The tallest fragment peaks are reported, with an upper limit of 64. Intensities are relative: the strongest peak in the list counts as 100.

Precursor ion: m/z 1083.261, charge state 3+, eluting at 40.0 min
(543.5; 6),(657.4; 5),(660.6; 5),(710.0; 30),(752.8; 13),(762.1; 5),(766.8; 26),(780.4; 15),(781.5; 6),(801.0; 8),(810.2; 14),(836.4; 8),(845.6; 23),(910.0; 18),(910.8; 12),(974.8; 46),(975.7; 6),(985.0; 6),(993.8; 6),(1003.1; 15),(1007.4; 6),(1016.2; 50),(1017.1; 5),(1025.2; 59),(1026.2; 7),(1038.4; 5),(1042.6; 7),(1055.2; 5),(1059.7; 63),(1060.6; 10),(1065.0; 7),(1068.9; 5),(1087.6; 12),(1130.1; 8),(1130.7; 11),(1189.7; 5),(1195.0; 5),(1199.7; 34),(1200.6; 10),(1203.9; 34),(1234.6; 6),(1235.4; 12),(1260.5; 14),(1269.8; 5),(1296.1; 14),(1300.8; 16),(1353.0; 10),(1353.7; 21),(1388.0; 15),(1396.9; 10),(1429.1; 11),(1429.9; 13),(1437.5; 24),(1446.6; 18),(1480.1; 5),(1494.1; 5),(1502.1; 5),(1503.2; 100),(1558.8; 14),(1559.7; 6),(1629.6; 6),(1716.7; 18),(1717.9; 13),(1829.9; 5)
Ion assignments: 543.5 (y5), 1199.7 (y11), 1300.8 (y12), 1429.9 (y13), 1558.8 (y14), 1829.9 (y17), 1234.6 (y23²⁺), 780.4 (b8), 1087.6 (b11), 710.0 (b14²⁺), 766.8 (b15²⁺), 810.2 (b16²⁺), 845.6 (b17²⁺), 910.0 (b18²⁺), 974.8 (b19²⁺), 1025.2 (b20²⁺), 1130.1 (b22²⁺), 1203.9 (b23²⁺), 1260.5 (b24²⁺), 1296.1 (b25²⁺), 1353.7 (b26²⁺), 1396.9 (b27²⁺), 1446.6 (b28²⁺), 1503.2 (b29²⁺), 801.0 (b16-H2O²⁺), 836.4 (b17-H2O²⁺), 1016.2 (b20-H2O²⁺), 1059.7 (a11), 781.5 (b8 M+1), 1200.6 (y11 M+1), 1559.7 (y14 M+1)
Rank 1: RGPPVATTPPLPPHLSAEETPLFLADSVIPK (prob. 99%)
Modified residues: none
Formula: C150H239N37O43
Explained intensity: 71%
Protein match: Metabotropic glutamate receptor 1 (Grm1, P97772)
Species: Mus musculus
Neutral mass: 3246.761 Da
Order not fixed by the main ion series: R1-T8, P9-L11, P12-H14, P21-L22, P30-K31

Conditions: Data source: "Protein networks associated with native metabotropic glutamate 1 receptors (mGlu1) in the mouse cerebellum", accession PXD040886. The sample was taken from Mus musculus. Digestion protease: trypsin. The mass spectrometer used was LTQ Orbitrap, with CID as the fragmentation method. Low-resolution MS/MS; allow 0.5 m/z on fragment masses.